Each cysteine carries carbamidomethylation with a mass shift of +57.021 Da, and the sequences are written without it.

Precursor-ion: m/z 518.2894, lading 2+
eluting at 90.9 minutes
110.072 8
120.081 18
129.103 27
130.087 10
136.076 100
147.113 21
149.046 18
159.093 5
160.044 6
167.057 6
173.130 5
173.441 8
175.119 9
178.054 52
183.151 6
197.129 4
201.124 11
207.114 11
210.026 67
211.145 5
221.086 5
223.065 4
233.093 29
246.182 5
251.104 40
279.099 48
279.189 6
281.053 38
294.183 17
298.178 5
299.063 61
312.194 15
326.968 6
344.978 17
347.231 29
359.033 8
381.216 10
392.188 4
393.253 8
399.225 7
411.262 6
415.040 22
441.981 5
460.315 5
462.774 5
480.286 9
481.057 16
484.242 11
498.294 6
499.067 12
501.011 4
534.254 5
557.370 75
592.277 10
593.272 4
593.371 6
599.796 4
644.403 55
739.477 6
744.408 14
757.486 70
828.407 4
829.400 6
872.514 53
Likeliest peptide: YDLSPITVK
ID confidence: confident, 99%
Also possible: none in contention
PTMs: none
Molecular formula: C48H78N10O15
Calculated mass: 1034.5648 Da
Error: -0.5 ppm
Share of listed intensity explained: 54%
Backbone bonds with an ion: 8 of 8
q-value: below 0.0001
From protein: Endoplasmic reticulum-Golgi intermediate compartment protein 1 (ERGIC1, Q969X5)
Residues: 233-241
Protein's organism: Homo sapiens
Neutral mass: 1034.564 Da
Stretches of unproven order: none
Interpreted peaks:
129.103,y1-H2O
130.087,y1-NH3
136.076,imm Y
147.113,y1
173.130,internal-LS-CO
183.151,internal-PI-CO
201.124,internal-LS
211.145,internal-PI
246.182,y2
251.104,a2
279.099,b2
279.189,y5(2+)
294.183,internal-PIT-H2O
298.178,internal-LSP
312.194,internal-PIT
347.231,y3
392.188,b3
399.225,internal-SPIT
411.262,internal-LSPI
460.315,y4
557.370,y5
644.403,y6
739.477,y7-H2O
757.486,y7
872.514,y8

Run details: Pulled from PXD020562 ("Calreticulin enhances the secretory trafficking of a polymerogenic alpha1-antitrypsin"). The material is from Homo sapiens. Conditions of this sample: strain: Huh7.5; material: hepatoma cells; treatment: transfected with eYFP-ATZ; extract: GFP-Trap pull-down of eYFP-ATZ. Protein cleavage by trypsin. Tandem mass spectra were obtained by HCD.